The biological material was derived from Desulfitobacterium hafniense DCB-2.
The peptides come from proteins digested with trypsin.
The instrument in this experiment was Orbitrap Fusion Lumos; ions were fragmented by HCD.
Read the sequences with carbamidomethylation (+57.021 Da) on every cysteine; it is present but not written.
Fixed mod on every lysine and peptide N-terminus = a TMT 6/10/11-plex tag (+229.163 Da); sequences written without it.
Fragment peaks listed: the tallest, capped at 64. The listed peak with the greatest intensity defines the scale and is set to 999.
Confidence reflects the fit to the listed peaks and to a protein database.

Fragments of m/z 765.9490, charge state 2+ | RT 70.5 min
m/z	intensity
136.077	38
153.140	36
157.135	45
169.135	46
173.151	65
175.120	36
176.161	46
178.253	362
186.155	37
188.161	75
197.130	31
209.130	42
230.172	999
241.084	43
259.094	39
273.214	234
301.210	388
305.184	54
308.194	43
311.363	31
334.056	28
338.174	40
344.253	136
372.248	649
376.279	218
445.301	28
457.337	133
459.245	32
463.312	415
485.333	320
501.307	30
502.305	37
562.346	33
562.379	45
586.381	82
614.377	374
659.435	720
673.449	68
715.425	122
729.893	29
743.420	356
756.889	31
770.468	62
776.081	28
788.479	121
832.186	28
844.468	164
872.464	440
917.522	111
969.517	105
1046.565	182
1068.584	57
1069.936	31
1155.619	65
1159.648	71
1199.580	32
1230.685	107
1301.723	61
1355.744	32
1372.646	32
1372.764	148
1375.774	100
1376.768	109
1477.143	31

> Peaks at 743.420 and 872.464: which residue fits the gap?
Here the gap is 129.044, a match for glutamate (E) with its residue mass of 129.043.

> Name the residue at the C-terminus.
Lysine [K].

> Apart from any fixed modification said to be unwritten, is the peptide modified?
None to report.

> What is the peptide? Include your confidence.
1. AAIEEEPVSK (prob. 0.99)

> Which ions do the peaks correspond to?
[(230.172, "cleaved tag"), (659.435, "y(4)"), (372.248, "b(2)"), (872.464, "b(6)"), (463.312, "y(2)"), (301.210, "b(1)"), (614.377, "b(4)"), (743.420, "b(5)"), (485.333, "b(3)"), (273.214, "a(1)"), (376.279, "y(1)"), (1046.565, "y(7)"), (844.468, "a(6)"), (344.253, "a(2)"), (457.337, "a(3)"), (715.425, "a(5)"), (788.479, "y(5)"), (917.522, "y(6)"), (1230.685, "y(9)"), (969.517, "b(7)"), (586.381, "a(4)"), (1159.648, "y(8)"), (1155.619, "b(9)"), (770.468, "y(5)-18"), (1068.584, "b(8)"), (169.135, "int(PV-28)"), (562.379, "y(3)"), (241.084, "int(EE-18)"), (259.094, "int(EE)"), (197.130, "int(PV)"), (445.301, "y(2)-18")]

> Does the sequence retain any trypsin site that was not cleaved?
The peptide contains none.

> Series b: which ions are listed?
b1, b2, b3, b4, b5, b6, b7, b8 and b9.